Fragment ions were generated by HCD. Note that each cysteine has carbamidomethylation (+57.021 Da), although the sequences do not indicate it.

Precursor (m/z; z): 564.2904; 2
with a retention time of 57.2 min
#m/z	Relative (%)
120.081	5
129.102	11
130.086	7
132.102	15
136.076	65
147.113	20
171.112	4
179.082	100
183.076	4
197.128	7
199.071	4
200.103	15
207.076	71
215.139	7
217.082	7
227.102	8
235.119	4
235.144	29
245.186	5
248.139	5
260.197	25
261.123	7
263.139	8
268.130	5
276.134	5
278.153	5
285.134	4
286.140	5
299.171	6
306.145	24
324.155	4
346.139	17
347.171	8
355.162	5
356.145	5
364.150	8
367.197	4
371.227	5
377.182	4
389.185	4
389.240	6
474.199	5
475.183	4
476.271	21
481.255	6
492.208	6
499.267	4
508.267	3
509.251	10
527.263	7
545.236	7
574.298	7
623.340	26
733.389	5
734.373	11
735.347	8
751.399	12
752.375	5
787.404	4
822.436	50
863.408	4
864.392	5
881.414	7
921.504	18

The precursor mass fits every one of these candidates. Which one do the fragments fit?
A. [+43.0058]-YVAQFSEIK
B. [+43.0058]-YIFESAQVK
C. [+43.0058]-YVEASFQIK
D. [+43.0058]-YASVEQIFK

A, peptide [+43.0058]-YVAQFSEIK. Matched ions (b and y): 11 for A, 3 for B, 6 for C and 3 for D.

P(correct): 99%
Peak assignments:
mz,ion
147.11,y1
260.20,y2
389.24,y3
476.27,y4
623.34,y5
751.40,y6
822.44,y7
921.50,y8
207.08,b1
306.15,b2
377.18,b3
129.10,y1-H2O
130.09,y1-NH3
371.23,y3-H2O
733.39,y6-H2O
734.37,y6-NH3
367.20,y6-H2O^2+
179.08,a1
278.15,a2
171.11,int. VA
199.07,int. SE-H2O
200.10,int. AQ
217.08,int. SE
248.14,int. QF-CO
276.13,int. QF
299.17,int. VAQ
346.14,int. FSE-H2O
347.17,int. AQF
364.15,int. FSE
492.21,int. QFSE
120.08,imm F
136.08,imm Y